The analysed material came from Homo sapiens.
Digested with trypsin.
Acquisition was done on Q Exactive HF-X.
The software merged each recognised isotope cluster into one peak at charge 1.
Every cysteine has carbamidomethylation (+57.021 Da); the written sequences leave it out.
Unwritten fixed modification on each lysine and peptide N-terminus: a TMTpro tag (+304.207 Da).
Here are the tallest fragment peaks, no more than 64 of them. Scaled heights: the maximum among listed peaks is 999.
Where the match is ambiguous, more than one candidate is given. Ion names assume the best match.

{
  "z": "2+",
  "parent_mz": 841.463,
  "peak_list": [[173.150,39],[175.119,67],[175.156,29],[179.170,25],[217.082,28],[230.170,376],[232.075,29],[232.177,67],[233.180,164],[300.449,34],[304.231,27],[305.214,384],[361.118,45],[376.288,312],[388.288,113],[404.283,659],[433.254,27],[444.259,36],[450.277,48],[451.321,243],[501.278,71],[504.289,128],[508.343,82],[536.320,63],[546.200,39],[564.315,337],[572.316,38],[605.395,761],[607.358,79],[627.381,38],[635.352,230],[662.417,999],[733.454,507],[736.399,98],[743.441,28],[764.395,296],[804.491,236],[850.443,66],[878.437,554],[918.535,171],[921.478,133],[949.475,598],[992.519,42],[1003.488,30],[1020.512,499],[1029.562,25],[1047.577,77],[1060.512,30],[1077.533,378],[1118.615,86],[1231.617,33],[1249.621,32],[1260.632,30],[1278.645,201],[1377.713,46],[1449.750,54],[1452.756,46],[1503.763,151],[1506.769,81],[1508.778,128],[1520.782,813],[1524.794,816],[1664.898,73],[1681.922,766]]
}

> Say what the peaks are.
232.075 [int CA] | 305.214 [whole tag] | 361.118 [int CAE] | 376.288 [a1] | 404.283 [b1] | 451.321 [y1] | 508.343 [y2] | 536.320 [a2] | 564.315 [b2] | 605.395 [y3] | 607.358 [a3] | 635.352 [b3] | 662.417 [y4] | 733.454 [y5] | 736.399 [a4] | 764.395 [b4] | 804.491 [y6] | 850.443 [a5] | 878.437 [b5] | 918.535 [y7] | 921.478 [a6] | 949.475 [b6] | 992.519 [a7] | 1003.488 [b7-17] | 1020.512 [b7] | 1029.562 [y8-18] | 1047.577 [y8] | 1060.512 [b8-17] | 1077.533 [b8] | 1118.615 [y9] | 1231.617 [b10] | 1260.632 [y10-18] | 1278.645 [y10] | 1681.922 [p]

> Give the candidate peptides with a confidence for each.
VCAENAAGPGK
Estimated probability: 0.99

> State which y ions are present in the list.
y1, y2, y3, y4, y5, y6, y7, y8, y9 and y10.

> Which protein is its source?
Titin (TTN, Q8WZ42), residues 15903 to 15913.